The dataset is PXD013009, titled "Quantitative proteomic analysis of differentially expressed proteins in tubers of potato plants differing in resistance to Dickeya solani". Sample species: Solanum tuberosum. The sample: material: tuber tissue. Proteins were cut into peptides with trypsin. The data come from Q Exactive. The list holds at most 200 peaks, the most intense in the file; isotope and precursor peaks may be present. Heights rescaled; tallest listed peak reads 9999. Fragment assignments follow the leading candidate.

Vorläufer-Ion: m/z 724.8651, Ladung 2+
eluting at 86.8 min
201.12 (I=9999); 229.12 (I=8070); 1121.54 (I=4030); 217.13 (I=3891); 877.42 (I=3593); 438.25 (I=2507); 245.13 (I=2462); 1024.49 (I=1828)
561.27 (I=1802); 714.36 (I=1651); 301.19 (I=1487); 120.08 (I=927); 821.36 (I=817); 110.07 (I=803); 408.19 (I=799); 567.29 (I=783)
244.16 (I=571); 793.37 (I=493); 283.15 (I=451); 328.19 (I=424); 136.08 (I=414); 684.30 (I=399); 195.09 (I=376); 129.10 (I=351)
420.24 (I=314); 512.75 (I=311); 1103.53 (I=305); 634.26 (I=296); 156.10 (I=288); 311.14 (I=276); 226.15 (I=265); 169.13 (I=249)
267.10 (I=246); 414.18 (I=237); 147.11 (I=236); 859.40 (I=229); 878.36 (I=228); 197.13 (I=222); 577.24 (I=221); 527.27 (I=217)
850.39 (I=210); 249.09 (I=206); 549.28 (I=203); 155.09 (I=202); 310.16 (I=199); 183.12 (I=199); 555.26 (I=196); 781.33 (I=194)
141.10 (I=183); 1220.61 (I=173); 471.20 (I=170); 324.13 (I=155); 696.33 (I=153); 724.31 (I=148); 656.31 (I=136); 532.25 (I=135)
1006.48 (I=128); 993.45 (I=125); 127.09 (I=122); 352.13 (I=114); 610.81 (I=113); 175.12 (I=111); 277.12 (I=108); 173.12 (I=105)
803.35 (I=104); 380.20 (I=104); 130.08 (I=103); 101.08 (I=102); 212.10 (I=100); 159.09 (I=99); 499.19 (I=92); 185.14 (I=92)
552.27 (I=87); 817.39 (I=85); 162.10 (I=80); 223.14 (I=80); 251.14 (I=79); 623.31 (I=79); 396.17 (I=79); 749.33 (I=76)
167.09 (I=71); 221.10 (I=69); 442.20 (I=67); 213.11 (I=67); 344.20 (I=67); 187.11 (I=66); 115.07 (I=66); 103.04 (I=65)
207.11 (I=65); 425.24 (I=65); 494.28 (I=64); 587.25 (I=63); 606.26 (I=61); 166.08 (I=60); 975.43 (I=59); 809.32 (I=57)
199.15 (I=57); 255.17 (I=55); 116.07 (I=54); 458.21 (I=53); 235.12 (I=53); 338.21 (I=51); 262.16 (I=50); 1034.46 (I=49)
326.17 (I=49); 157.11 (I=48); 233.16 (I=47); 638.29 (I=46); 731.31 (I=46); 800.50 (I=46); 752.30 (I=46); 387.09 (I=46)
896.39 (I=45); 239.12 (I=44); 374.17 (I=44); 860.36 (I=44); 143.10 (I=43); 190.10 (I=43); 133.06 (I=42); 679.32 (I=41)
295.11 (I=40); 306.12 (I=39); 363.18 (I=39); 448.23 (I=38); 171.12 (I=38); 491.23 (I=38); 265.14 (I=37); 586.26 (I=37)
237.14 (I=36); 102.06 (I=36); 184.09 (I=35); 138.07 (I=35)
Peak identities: 244.16 -> y2 +PK, 301.19 -> y3 +G, 438.25 -> y4 +H, 567.29 -> y5 +E, 714.36 -> y6 +F, 877.42 -> y7 +Y, 1024.49 -> y8 +F, 512.75 -> y8++, 1121.54 -> y9 +P, 561.27 -> y9++, 1220.61 -> y10 +V, 610.81 -> y10++, 229.12 -> b2 +DI, 328.19 -> b3 +V, 425.24 -> b4 +P, 129.10 -> y1-H2O, 420.24 -> y4-H2O, 549.28 -> y5-H2O, 859.40 -> y7-H2O, 1006.48 -> y8-H2O, 1103.53 -> y9-H2O, 552.27 -> y9-H2O++, 201.12 -> a2, 197.13 -> internal VP, 217.13 -> internal PF-CO, 245.13 -> internal PF, 277.12 -> internal FE, 306.12 -> internal EHG-H2O, 324.13 -> internal EHG, 344.20 -> internal VPF, 408.19 -> internal PFY, 414.18 -> internal FEH, 458.21 -> internal FYF, 471.20 -> internal FEHG, 555.26 -> internal PFYF, 577.24 -> internal YFEH, 587.25 -> internal FYFE, 684.30 -> internal PFYFE, 821.36 -> internal PFYFEH, 102.06 -> immonium E, 110.07 -> immonium H, 120.08 -> immonium F, 136.08 -> immonium Y
Candidates, best first:
1. DIVPFYFEHGPK: confident
Modifications: none
Chemical formula: C71H97N15O18
Monoisotopic mass: 1447.7136 Da
Precursor error: +1.4 ppm
Matched intensity: 84%
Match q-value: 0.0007
Protein: Patatin-T5 (P15478)
Order taken from the database: D1-I2, P11-K12